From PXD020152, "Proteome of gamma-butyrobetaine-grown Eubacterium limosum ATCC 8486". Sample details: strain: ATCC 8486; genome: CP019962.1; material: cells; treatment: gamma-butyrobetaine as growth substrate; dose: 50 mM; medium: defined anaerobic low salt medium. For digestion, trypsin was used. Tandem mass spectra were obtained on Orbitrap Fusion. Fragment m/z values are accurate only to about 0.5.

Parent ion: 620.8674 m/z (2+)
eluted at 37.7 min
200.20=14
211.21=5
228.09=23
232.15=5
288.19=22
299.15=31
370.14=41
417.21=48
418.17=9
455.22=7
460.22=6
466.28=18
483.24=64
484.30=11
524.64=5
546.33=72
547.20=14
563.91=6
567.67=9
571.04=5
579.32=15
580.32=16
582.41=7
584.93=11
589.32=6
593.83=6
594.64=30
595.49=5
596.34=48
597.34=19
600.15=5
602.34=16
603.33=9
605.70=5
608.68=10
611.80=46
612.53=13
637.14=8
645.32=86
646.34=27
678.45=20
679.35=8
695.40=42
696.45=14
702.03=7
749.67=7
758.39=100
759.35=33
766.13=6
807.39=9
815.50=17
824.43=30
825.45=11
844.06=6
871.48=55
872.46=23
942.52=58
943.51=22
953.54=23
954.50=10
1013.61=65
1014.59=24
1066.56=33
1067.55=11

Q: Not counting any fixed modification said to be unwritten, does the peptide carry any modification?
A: Modifications to report: none.

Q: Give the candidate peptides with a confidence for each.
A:
1) NLAAILVEELR - 0.99

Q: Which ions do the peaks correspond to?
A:
200.20 a2
211.21 b2-NH3
228.09 b2
288.19 y2
299.15 b3
370.14 b4
417.21 y3
418.17 y3 13C
455.22 a5
466.28 b5-NH3
483.24 b5
484.30 b5 13C
546.33 y4
547.20 y4 13C
563.91 y10 2+
579.32 b6-NH3
596.34 b6
597.34 b6 13C
611.80 precursor-H2O 2+
645.32 y5
646.34 y5 13C
678.45 b7-NH3
679.35 b7-NH3 13C
695.40 b7
696.45 b7 13C
758.39 y6
759.35 y6 13C
807.39 b8-NH3
824.43 b8
825.45 b8 13C
871.48 y7
872.46 y7 13C
942.52 y8
943.51 y8 13C
953.54 b9
954.50 b9 13C
1013.61 y9
1014.59 y9 13C
1066.56 b10
1067.55 b10 13C

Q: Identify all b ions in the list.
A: b2, b3, b4, b5, b6, b7, b8, b9 and b10.

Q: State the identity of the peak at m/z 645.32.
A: m/z 645.32 is y5: the last 5 residues (VEELR), charge 1+.

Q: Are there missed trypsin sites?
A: There are none.

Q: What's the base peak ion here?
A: mz=758.39; ion=y6; description=the last 6 residues (LVEELR), charge 1+